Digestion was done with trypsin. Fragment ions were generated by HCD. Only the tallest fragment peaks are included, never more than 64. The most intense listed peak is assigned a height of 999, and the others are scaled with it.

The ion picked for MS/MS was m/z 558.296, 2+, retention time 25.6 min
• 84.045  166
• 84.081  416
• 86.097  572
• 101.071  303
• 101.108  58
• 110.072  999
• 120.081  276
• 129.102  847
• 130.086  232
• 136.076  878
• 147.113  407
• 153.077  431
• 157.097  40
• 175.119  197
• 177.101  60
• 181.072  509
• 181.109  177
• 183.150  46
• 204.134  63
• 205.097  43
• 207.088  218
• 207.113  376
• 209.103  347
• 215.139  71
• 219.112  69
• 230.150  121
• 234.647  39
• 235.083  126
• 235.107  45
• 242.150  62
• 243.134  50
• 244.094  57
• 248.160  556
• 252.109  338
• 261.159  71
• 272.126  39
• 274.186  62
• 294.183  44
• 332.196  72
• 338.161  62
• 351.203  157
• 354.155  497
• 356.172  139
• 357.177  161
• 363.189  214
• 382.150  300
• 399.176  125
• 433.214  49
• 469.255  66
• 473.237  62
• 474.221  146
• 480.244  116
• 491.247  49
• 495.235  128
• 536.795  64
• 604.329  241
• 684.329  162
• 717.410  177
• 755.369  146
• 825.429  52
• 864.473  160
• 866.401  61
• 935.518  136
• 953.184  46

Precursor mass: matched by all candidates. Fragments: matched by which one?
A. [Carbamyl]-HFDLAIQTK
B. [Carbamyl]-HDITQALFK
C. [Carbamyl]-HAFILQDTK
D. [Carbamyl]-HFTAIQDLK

C

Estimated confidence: 99%
Marked peaks:
ion	m/z
y1	147.113
y2	248.160
y3	363.189
y4	491.247
y5	604.329
y6	717.410
y7	864.473
y8	935.518
b1	181.072
b2	252.109
b3	399.176
y1-18	129.102
y1-17	130.086
y2-18	230.150
y4-18	473.237
y4-17	474.221
a1	153.077
int(AF)	219.112
int(LQ)	242.150
int(QD)	244.094
int(FI)	261.159
int(AFI)	332.196
int(LQD)	357.177
imm(Q-17)	84.045
imm(K-17)	84.081
imm(L/I)	86.097
imm(Q)	101.071
imm(K)	101.108
imm(H)	110.072
imm(F)	120.081